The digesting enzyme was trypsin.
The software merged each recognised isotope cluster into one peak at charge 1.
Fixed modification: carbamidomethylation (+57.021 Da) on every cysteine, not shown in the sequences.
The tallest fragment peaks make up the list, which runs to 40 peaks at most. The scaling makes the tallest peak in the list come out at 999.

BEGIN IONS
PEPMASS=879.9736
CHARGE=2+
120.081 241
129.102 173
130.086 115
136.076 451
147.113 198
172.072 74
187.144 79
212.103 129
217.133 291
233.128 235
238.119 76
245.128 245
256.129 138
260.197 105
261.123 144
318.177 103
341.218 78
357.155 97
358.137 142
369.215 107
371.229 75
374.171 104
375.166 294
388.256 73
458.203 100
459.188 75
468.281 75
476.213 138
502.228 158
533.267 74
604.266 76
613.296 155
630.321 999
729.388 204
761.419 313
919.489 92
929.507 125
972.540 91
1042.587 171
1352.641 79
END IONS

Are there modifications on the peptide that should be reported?
No modifications to list.

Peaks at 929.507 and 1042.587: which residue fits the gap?
Spacing 113.080 -> leucine or isoleucine (L/I), residue mass 113.084.

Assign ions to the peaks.
147.113 [y1], 318.177 [y3], 533.267 [y5], 630.321 [y6], 729.388 [y7], 929.507 [y9], 1042.587 [y10], 212.103 [b2], 375.166 [b3], 476.213 [b4], 129.102 [y1-H2O], 130.086 [y1-NH3], 613.296 [y6-NH3], 357.155 [b3-H2O], 358.137 [b3-NH3], 458.203 [b4-H2O], 459.188 [b4-NH3], 172.072 [int(NG)], 233.128 [int(PY-CO)], 261.123 [int(PY)], 136.076 [Imm-Y]

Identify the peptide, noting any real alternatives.
NPYTQILSIVPSQNGK
Confidence in the match: 99%

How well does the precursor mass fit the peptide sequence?
From the calculated m/z, 879.9729, an error of +0.8 ppm follows.